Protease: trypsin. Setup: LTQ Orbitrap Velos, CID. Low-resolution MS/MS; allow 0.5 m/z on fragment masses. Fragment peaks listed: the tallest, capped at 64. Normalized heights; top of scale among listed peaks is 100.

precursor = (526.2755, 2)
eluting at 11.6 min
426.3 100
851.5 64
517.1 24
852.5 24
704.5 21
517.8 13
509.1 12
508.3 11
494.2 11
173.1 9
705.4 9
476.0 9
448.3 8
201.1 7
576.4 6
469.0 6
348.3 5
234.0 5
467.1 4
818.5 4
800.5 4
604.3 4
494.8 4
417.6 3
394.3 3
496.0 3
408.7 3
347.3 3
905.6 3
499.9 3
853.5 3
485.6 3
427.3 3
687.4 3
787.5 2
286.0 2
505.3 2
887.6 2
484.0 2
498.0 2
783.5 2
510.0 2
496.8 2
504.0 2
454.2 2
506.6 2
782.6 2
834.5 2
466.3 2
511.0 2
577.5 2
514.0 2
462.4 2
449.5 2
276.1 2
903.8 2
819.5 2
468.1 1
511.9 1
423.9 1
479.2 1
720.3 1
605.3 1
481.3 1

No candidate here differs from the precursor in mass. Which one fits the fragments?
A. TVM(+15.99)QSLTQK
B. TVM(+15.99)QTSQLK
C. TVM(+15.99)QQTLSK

It is C, TVM(+15.99)QQTLSK. b and y ions matched: 8 for A, 9 for B and 13 for C.

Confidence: confident
Assignments:
| m/z | ion |
|---|---|
| 173.1 | a2 |
| 201.1 | b2 |
| 234.0 | y2 |
| 347.3 | y3 |
| 348.3 | b3 |
| 426.3 | y7^2 |
| 448.3 | y4 |
| 476.0 | y8^2 |
| 517.1 | p-18^2 |
| 604.3 | b5 |
| 605.3 | b5 iso1 |
| 704.5 | y6 |
| 800.5 | b7-18 |
| 818.5 | b7 |
| 819.5 | b7 iso1 |
| 851.5 | y7 |
| 852.5 | y7 iso1 |
| 887.6 | b8-18 |
| 905.6 | b8 |